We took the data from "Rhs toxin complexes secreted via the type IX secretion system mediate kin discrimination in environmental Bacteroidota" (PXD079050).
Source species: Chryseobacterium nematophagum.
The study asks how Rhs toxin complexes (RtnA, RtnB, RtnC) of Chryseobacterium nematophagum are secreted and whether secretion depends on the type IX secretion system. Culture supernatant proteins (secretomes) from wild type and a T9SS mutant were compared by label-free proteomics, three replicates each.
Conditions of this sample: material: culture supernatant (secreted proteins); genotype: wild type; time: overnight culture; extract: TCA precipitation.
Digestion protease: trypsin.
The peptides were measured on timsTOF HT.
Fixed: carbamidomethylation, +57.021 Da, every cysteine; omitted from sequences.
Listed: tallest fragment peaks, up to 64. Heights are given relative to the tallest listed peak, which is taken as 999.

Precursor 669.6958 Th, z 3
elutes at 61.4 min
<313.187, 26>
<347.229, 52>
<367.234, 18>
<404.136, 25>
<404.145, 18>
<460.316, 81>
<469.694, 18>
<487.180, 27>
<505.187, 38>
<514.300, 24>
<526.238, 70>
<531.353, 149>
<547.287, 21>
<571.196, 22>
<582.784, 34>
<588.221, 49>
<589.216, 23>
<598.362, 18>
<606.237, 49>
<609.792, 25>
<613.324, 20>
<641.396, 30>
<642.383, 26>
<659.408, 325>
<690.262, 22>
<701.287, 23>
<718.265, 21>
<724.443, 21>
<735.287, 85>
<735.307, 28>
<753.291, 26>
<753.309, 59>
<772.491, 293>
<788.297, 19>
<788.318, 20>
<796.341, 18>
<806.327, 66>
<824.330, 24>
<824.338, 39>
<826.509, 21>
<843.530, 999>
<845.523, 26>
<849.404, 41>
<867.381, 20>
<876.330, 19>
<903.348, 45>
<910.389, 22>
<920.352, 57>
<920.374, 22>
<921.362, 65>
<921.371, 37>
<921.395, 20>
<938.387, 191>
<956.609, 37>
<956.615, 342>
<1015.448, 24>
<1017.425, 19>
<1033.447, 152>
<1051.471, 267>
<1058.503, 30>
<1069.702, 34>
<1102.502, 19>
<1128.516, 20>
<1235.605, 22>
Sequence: SDSNTTFANLIALQALTVK (99%)
Modifications: none | Calculated mass: 2006.0684 Da | Mass error: -1.4 ppm | Intensity explained: 79% | Bond coverage: 13 of 18 | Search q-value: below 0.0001 | Precursor neutral mass: 2006.066 Da | Stretches of unproven order: S1-N4, T17-K19
Peak identities: 313.187 = internal-ALQ, 347.229 = y3, 404.145 = b4, 460.316 = y4, 487.180 = b5-18, 505.187 = b5, 531.353 = y5, 588.221 = b6-18, 589.216 = b6-17, 606.237 = b6, 641.396 = y6-18, 642.383 = y6-17, 659.408 = y6, 735.287 = b7-18, 753.309 = b7, 772.491 = y7, 806.327 = b8-18, 824.338 = b8, 826.509 = y8-17, 843.530 = y8, 910.389 = a9, 920.374 = b9-18, 921.362 = b9-17, 938.387 = b9, 956.615 = y9, 1033.447 = b10-18, 1051.471 = b10, 1069.702 = y10, 1235.605 = b12